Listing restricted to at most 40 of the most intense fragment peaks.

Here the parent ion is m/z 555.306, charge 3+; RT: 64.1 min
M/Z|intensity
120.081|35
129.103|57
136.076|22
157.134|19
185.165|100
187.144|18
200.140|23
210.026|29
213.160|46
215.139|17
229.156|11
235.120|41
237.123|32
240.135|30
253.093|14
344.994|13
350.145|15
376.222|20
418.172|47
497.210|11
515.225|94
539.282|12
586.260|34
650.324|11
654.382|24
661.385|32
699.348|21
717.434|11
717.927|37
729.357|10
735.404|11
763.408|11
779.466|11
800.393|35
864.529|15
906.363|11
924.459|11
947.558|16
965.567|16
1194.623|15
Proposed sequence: LVEKPSPLTLAPHDF 0.99
Modified residues: none | Formula: C78H122N18O22 | Bonds covered: 9 of 14 | Precursor neutral mass: 1662.896 Da | Order taken from the database: L1-V2, E3-K4, P5-S6, H13-F15
Explained peaks:
imm. F 120.081
a2 185.165
int LT-CO 187.144
b2 213.160
int LT 215.139
int PH 235.120
int HD 253.093
int PHD 350.145
b7++ 376.222
y3 418.172
y4-H2O 497.210
y4 515.225
y5 586.260
b6 654.382
y6 699.348
y7 800.393
b8 864.529
b9-H2O 947.558
b9 965.567
y11 1194.623

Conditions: Biological source: Homo sapiens. These are HCD spectra.